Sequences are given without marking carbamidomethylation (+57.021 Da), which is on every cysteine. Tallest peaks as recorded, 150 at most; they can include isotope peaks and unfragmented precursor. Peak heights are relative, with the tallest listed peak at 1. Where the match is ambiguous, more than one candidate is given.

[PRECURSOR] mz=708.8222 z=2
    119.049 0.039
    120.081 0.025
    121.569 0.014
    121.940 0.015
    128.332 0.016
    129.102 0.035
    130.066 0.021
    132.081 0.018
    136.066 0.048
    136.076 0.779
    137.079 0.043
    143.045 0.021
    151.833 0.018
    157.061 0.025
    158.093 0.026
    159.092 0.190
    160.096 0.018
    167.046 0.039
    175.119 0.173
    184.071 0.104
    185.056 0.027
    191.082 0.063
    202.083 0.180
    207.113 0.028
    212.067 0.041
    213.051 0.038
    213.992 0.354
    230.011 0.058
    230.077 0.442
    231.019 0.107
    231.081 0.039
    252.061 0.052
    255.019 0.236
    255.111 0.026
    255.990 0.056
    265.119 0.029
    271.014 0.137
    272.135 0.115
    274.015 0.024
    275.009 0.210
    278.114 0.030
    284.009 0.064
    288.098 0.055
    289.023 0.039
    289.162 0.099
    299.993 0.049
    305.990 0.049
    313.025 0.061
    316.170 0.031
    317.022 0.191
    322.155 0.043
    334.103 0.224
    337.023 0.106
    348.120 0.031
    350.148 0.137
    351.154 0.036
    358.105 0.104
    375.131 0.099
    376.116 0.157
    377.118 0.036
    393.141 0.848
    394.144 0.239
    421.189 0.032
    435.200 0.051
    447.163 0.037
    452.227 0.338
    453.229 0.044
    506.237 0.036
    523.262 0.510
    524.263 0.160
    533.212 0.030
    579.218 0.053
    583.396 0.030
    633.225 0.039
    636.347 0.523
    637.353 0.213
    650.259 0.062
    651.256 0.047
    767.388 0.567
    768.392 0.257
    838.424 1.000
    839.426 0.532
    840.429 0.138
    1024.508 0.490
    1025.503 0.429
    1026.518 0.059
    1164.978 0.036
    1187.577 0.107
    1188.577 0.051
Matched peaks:
* 136.076 = imm. Y
* 137.079 = imm. Y+i
* 158.093 = y1-17
* 159.092 = imm. W
* 160.096 = imm. W+i
* 175.119 = y1
* 202.083 = a2
* 212.067 = b2-18
* 213.051 = b2-17
* 230.077 = b2
* 231.081 = b2+i
* 272.135 = y2-17
* 278.114 = YN internal
* 289.162 = y2
* 316.170 = AML internal
* 322.155 = YW-28 internal
* 350.148 = YW internal
* 351.154 = YW internal+i
* 375.131 = b3-18
* 376.116 = b3-17
* 377.118 = b3-17+i
* 393.141 = b3
* 394.144 = b3+i
* 421.189 = YWA internal
* 435.200 = y3-17
* 452.227 = y3
* 453.229 = y3+i
* 506.237 = y4-17
* 523.262 = y4
* 524.263 = y4+i
* 579.218 = b4
* 633.225 = b5-17
* 636.347 = y5
* 637.353 = y5+i
* 650.259 = b5
* 767.388 = y6
* 768.392 = y6+i
* 838.424 = y7
* 839.426 = y7+i
* 840.429 = y7+2i
* 1024.508 = y8
* 1025.503 = y8+i
* 1187.577 = y9
* 1188.577 = y9+i
Proposed peptide: NDYWAMLAYNR
Estimated probability: 99%
PTMs: none | Calculated monoisotopic mass: 1415.6292 Da | Mass error: +0.4 ppm | Bonds covered: 9 of 10 | Protein's organism: Homo sapiens | Neutral mass: 1415.630 Da | Order not shown by the fragments: N1-D2

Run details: The sample derives from Homo sapiens. Cleavage enzyme: trypsin. Fragmented using HCD.